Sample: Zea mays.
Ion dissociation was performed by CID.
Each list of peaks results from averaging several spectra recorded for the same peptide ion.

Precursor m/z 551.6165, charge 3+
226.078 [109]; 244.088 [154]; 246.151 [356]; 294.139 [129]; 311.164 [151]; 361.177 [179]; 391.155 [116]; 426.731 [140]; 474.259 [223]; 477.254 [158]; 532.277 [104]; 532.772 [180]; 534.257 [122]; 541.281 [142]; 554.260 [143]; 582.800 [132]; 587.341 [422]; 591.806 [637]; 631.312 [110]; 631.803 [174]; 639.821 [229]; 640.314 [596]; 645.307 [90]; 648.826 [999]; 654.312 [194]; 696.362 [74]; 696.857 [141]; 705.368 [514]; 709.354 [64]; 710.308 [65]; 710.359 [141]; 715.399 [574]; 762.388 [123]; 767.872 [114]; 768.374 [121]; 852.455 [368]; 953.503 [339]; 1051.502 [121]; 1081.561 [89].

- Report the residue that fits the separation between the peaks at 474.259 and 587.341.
  The two peaks differ by 113.082; this matches leucine or isoleucine (L/I), residue mass 113.084.

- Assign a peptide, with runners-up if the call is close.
    ENINTQTHQLIDAR 0.99

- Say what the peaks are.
  246.151 (y(2) +AR) | 361.177 (y(3) +D) | 474.259 (y(4) +I) | 587.341 (y(5) +L) | 715.399 (y(6) +Q) | 852.455 (y(7) +H) | 426.731 (y(7)++) | 953.503 (y(8) +T) | 477.254 (y(8)++) | 1081.561 (y(9) +Q) | 541.281 (y(9)++) | 591.806 (y(10)++ +T) | 648.826 (y(11)++ +N) | 705.368 (y(12)++ +I) | 762.388 (y(13)++ +N) | 244.088 (b(2) +EN) | 532.277 (y(9)-H2O++) | 532.772 (y(9)-NH3++) | 582.800 (y(10)-H2O++) | 639.821 (y(11)-H2O++) | 640.314 (y(11)-NH3++) | 696.362 (y(12)-H2O++) | 696.857 (y(12)-NH3++) | 226.078 (b(2)-H2O)

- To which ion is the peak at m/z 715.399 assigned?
  The peak at m/z 715.399 comes from y(6), that is, the last 6 residues (QLIDAR), charge 1+.

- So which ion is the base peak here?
  m/z 648.826 is labelled y(11)++, which refers to the last 11 residues (NTQTHQLIDAR), charge 2+.

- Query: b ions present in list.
  b2.